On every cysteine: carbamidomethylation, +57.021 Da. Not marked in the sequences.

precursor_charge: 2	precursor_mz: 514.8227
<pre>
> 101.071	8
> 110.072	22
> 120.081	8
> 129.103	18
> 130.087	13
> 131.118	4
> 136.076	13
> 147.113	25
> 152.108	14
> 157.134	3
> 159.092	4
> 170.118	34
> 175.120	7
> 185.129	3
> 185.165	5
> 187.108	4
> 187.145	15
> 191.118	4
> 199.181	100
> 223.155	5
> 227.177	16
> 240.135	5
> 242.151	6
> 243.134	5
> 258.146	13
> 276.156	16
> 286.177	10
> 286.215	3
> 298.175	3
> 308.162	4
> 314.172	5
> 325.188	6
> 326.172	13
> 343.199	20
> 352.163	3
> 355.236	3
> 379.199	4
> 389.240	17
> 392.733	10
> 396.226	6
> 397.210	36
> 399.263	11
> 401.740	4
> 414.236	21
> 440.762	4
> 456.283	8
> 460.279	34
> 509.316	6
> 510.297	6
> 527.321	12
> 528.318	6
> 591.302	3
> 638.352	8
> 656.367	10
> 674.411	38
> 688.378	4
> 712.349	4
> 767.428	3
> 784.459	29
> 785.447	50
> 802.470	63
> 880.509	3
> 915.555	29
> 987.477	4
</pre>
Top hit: IIQK[hydroxyisobutyryl]ALEK
Certainty: 85%
Not ruled out: LLQK[hydroxyisobutyryl]ALEK (prob. 5%)
Mods: hydroxyisobutyrylation on K4 | Molecular formula: C47H85N11O14 | Intensity explained: 67% | Backbone bonds with an ion: 7 of 7 | Precursor neutral mass: 1027.631 Da | Order taken from the database: none
Fragment ions (first sequence):
a2: 199.18
y6: 802.47
y6-NH3: 785.45
y5: 674.41
y4: 460.28
y6-H2O: 784.46
y7: 915.56
y1: 147.11
internal-QK[hydroxyisobutyryl]A: 414.24
internal-QK[hydroxyisobutyryl]: 343.20
y1-H2O: 129.10
y3: 389.24
y2: 276.16
b2: 227.18
y2-H2O: 258.15
y1-NH3: 130.09
internal-IQK[hydroxyisobutyryl]A: 527.32
internal-K[hydroxyisobutyryl]AL: 399.26
y6-H2O++: 392.73
internal-K[hydroxyisobutyryl]A: 286.18
internal-IQK[hydroxyisobutyryl]: 456.28
imm(Q): 101.07
internal-IQ: 242.15
internal-ALE: 314.17
internal-LE: 243.13
y6++: 401.74
internal-AL: 185.13
b3: 355.24
internal-AL-CO: 157.13

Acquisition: The material is from Mus musculus. Brain tissue lysed in 8 M urea, reduced, alkylated, trypsin digested; lactylpeptides enriched with pan anti-lactyllysine antibody beads; nanoLC (EASY-nLC 1000, 15 cm C18) on Q Exactive Plus, DDA top 12. Digestion protease: trypsin. Spectra from Q Exactive Plus, fragmentation method HCD.